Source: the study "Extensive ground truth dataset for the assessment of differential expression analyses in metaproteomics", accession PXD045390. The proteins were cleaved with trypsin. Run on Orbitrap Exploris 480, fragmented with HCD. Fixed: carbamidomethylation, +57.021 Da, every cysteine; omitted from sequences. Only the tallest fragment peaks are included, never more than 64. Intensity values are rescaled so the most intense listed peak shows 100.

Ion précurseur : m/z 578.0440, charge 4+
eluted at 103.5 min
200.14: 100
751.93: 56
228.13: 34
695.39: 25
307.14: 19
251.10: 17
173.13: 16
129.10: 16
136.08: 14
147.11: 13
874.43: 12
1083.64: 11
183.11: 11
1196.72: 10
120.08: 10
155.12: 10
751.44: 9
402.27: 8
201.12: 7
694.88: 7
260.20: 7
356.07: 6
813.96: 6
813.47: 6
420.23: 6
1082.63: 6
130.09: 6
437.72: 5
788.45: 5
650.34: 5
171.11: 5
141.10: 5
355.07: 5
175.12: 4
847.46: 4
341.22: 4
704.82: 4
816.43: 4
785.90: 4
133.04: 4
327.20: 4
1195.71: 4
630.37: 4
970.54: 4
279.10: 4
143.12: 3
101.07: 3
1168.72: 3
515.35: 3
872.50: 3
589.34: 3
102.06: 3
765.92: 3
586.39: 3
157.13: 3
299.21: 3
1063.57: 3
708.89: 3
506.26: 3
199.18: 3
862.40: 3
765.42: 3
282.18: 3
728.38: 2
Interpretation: DYGDKVSEADRTAISDAIAALK
Match confidence: probable, 90%
Mods: none; Molecular formula: C98H161N27O37; Bond coverage: 9 of 21; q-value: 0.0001; Stretches of unproven order: D1-Y2, G3-V6, S7-A13, S15-D16
Labelled peaks:
- 147.11: y1
- 260.20: y2
- 402.27: y4
- 515.35: y5
- 586.39: y6
- 788.45: y8
- 816.43: y16^2
- 279.10: b2
- 704.82: b13^2
- 129.10: y1-H2O
- 130.09: y1-NH3
- 251.10: a2
- 102.06: immonium E
- 136.08: immonium Y